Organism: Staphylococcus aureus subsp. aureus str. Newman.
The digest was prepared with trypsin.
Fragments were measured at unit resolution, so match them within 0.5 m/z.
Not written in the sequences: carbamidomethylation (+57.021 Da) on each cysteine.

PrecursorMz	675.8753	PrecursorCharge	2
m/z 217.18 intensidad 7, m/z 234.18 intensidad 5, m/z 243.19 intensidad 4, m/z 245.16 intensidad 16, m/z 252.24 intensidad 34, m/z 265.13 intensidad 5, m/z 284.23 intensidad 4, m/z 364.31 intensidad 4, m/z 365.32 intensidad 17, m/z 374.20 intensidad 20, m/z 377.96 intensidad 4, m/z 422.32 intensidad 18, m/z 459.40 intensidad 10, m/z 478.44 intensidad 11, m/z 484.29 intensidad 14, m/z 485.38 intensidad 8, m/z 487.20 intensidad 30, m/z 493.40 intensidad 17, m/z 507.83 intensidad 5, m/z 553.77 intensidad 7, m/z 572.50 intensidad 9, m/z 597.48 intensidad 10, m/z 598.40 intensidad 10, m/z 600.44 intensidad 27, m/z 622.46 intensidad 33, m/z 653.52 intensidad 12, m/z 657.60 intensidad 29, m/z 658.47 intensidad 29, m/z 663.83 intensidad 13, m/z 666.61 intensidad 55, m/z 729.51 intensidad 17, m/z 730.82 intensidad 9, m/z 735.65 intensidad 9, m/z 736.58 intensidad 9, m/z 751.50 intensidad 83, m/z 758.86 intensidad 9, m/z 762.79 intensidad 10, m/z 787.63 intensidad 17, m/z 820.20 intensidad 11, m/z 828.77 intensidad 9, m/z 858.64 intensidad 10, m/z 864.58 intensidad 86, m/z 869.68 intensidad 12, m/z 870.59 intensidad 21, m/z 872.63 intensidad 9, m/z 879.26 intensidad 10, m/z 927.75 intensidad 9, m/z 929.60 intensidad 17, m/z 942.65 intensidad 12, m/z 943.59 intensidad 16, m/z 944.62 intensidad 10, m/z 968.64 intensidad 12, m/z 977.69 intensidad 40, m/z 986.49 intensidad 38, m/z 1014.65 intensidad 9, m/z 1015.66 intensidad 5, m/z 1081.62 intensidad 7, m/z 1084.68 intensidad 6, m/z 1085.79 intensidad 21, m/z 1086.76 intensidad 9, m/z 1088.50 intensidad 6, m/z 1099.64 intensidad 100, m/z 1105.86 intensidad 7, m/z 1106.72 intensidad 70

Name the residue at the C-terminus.
The residue is lysine (K).

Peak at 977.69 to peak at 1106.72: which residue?
Gap 129.03: glutamate (E), residue mass 129.04.

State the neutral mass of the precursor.
A neutral mass of 1349.736 Da follows from (m/z − 1.00728) × 2.

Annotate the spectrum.
252.24 = y2+ +PK(+8), 365.32 = y3+ +L, 422.32 = y4+ +G, 493.40 = y5+ +A, 622.46 = y6+ +E, 751.50 = y7+ +E, 864.58 = y8+ +L, 977.69 = y9+ +I, 1106.72 = y10+ +E, 553.77 = y10++, 245.16 = b2+ +LM, 374.20 = b3+ +E, 487.20 = b4+ +I, 600.44 = b5+ +L, 729.51 = b6+ +E, 858.64 = b7+ +E, 929.60 = b8+ +A, 986.49 = b9+ +G, 1099.64 = b10+ +L, 234.18 = y2-H2O+, 968.64 = b9-H2O+, 1081.62 = b10-H2O+, 217.18 = a2+, 459.40 = a4+, 572.50 = a5+, 666.61 = parent-H2O++

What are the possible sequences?
LMEILEEAGLPK(+8) (0.99)

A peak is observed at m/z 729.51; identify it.
m/z 729.51 is due to b6+, that is, the first 6 residues (LMEILE), charge 1+.

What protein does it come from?
1-pyrroline-5-carboxylate dehydrogenase (rocA, A6QK44), residues 217 to 228.

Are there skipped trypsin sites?
None were missed.

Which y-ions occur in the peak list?
y2, y3, y4, y5, y6, y7, y8, y9 and y10.